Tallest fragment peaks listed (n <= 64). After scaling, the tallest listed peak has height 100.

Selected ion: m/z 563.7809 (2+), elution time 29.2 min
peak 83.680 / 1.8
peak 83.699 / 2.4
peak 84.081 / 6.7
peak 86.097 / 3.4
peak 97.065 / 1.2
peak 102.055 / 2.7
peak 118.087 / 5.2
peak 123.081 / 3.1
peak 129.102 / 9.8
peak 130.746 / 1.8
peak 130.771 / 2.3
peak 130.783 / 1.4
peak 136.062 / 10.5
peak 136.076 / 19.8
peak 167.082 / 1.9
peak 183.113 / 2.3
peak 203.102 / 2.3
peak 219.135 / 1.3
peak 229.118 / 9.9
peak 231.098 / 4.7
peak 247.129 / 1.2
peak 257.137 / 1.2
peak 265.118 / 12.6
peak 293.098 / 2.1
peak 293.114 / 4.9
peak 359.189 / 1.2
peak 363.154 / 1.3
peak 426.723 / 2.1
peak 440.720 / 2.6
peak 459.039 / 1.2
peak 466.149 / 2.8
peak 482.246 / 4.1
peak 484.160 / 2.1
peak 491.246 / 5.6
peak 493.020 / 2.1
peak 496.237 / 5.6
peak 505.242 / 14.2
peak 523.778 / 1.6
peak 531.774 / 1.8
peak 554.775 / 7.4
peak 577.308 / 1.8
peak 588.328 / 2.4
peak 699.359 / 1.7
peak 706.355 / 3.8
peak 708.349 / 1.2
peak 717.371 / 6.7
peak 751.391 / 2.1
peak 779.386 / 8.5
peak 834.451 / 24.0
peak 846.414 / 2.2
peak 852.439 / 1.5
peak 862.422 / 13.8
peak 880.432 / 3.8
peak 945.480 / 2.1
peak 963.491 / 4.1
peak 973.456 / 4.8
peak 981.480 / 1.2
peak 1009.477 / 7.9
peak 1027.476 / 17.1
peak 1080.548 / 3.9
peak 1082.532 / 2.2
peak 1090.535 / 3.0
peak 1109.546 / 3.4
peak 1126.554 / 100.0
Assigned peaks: 118.087 (y(1)), 247.129 (y(2)), 706.355 (y(6)), 834.451 (y(7)), 963.491 (y(8)), 482.246 (y(8)(2+)), 293.114 (b(2)), 577.308 (b(4)), 708.349 (b(5)), 779.386 (b(6)), 880.432 (b(7)), 440.720 (b(7)(2+)), 1009.477 (b(8)), 505.242 (b(8)(2+)), 229.118 (y(2)-H2O), 945.480 (y(8)-H2O), 862.422 (b(7)-H2O), 496.237 (b(8)-H2O(2+)), 265.118 (a(2)), 751.391 (a(6)), 852.439 (a(7)), 981.480 (a(8)), 554.775 (p-H2O(2+)), 1126.554 (p), 203.102 (internal TE-CO), 231.098 (internal TE), 84.081 (imm K-NH3), 102.055 (imm E), 136.076 (imm Y)
Candidate sequences:
* YEKRMATEV: 0.99
Mods: none | Precursor error: -1.4 ppm | Intensity explained: 71% | Bond coverage: 8 of 8 | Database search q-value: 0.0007 | Protein: Small ribosomal subunit protein eS6 (RPS6, P62753) | Residues: 28-36 | Protein's organism: Homo sapiens | Neutral mass: 1125.547 Da | Residues whose order the peaks leave open: none

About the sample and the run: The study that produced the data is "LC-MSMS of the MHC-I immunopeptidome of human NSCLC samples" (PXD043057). The sample derives from Homo sapiens. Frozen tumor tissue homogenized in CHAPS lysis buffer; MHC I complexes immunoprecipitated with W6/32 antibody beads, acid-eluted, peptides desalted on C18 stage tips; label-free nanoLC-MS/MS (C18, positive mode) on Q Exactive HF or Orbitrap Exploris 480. Experimental condition: material: lung tumor tissue; clinical group: non-small cell lung carcinoma; extract: MHC class I immunoprecipitation (W6/32), eluted peptides. Peptides analyzed as is, no protease digest.